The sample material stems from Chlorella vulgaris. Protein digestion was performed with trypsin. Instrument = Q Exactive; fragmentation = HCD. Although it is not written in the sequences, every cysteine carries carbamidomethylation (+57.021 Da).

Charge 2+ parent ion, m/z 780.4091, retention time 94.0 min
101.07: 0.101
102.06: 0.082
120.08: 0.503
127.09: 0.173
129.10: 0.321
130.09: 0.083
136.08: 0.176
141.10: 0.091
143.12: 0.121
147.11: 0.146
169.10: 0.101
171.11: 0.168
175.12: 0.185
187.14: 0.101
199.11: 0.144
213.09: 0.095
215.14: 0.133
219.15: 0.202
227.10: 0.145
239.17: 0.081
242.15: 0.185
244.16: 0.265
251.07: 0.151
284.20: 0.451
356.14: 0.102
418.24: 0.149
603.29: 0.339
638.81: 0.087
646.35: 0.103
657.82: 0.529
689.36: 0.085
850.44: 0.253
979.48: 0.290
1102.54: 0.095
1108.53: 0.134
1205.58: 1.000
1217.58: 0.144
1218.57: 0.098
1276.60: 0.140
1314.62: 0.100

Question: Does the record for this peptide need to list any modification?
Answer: No modification to report.

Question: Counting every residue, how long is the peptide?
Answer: 15 residues.

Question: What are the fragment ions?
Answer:
ion	m/z
y1	175.12
y4	418.24
y6	646.35
y8	850.44
y9	979.48
y10	1108.53
y11	1205.58
y11++	603.29
y12	1276.60
y12++	638.81
b2	171.11
b3	284.20
a2	143.12
AP-CO internal	141.10
AP internal	169.10
PE-CO internal	199.11
PE internal	227.10
GIA internal	242.15
PEE internal	356.14
E immonium	102.06
F immonium	120.08

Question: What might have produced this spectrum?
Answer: LGIAPEEGFVEGVSR
Estimated probability: 99%
Lower-ranked matches: none close

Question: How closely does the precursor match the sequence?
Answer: Calculated m/z 780.4068 implies an error of +2.9 ppm.